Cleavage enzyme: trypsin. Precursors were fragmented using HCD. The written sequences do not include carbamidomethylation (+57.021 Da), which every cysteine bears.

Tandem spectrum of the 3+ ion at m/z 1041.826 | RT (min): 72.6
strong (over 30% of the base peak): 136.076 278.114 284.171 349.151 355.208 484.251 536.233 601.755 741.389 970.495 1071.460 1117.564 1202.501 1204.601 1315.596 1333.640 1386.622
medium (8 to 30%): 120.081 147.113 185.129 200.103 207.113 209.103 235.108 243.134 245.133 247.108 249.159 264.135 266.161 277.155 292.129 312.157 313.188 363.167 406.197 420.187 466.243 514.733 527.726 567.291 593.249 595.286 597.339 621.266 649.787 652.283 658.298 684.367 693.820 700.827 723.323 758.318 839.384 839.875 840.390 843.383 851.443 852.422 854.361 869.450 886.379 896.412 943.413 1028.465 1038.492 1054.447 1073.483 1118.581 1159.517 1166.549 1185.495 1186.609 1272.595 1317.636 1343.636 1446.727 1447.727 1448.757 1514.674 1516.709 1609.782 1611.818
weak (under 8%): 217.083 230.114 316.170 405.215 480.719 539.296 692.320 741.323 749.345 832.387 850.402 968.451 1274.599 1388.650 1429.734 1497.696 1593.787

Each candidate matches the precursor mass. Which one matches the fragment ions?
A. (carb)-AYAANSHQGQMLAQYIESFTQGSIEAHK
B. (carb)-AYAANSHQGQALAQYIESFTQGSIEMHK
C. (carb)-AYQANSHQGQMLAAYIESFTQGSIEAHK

Choice A ((carb)-AYAANSHQGQMLAQYIESFTQGSIEAHK). Series b and y, matched ions: 30 for A, 11 for B and 18 for C.

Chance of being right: 0.99
Interpreted peaks:
120.081: imm. F
136.076: imm. Y
147.113: y1
185.129: internal LA
200.103: internal AQ
207.113: internal YA-28
209.103: internal AH
217.083: internal ES
230.114: internal TQ
235.108: internal YA
243.134: internal IE
245.133: internal ML
249.159: internal YI-28
264.135: internal QY-28
266.161: y2-18
277.155: internal YI
278.114: b2
284.171: y2
292.129: internal QY
313.188: internal LAQ
316.170: internal MLA
349.151: b3
355.208: y3
363.167: internal AQY
405.215: internal QYI
406.197: internal YIE
420.187: b4
466.243: y4-18
484.251: y4
527.726: b10-17^2
536.233: b10^2
597.339: y5
601.755: b11^2
621.266: b6
649.787: b12-17^2
658.298: b12^2
684.367: y6
693.820: b13^2
741.389: y7
758.318: b7
839.384: b15^2
851.443: y8-18
852.422: y8-17
869.450: y8
886.379: b8
970.495: y9
1071.460: b10
1117.564: y10
1202.501: b11
1204.601: y11
1315.596: b12
1333.640: y12
1343.636: y24-18^2
1386.622: b13
1446.727: y13
1447.727: y13+i
1514.674: b14
1609.782: y14